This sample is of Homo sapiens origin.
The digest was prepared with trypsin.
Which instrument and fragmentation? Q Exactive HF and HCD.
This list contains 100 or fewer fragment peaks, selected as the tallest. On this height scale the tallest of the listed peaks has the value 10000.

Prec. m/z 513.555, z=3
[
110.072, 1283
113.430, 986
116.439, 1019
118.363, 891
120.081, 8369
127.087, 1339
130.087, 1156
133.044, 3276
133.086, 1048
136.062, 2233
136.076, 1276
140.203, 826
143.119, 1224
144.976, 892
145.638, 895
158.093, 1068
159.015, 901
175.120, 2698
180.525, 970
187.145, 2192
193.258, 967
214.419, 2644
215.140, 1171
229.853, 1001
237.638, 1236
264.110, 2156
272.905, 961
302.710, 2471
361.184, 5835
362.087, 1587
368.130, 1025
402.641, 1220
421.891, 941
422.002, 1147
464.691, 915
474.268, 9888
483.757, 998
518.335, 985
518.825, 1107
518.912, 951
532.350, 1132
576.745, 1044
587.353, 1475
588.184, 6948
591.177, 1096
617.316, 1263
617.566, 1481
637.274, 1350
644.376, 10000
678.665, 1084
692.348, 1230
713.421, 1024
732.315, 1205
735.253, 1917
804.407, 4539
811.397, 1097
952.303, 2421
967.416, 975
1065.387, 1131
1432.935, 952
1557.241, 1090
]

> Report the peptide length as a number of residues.
13 residues.

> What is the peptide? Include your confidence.
HGS[Phospho]PEFC[Carbamidomethyl]GILGER
Assignment confidence: very high, 99%
Next best: -

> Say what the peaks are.
y(1) at 175.120, y(3) at 361.184, y(4) at 474.268, y(4)^2 at 237.638, y(5) at 587.353, y(6) at 644.376, y(7) at 804.407, b(3) at 362.087, b(5) at 588.184, b(6) at 735.253, b(6)^2 at 368.130, b(8) at 952.303, b(9) at 1065.387, y(1)-NH3 at 158.093, b(3)-H3PO4 at 264.110, b(6)-H3PO4 at 637.274, b(9)-H3PO4 at 967.416, imm H at 110.072, imm F at 120.081, imm C(cam) at 133.044

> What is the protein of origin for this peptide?
SH2 domain-containing adapter protein B (SHB, Q15464), residues 386 to 398.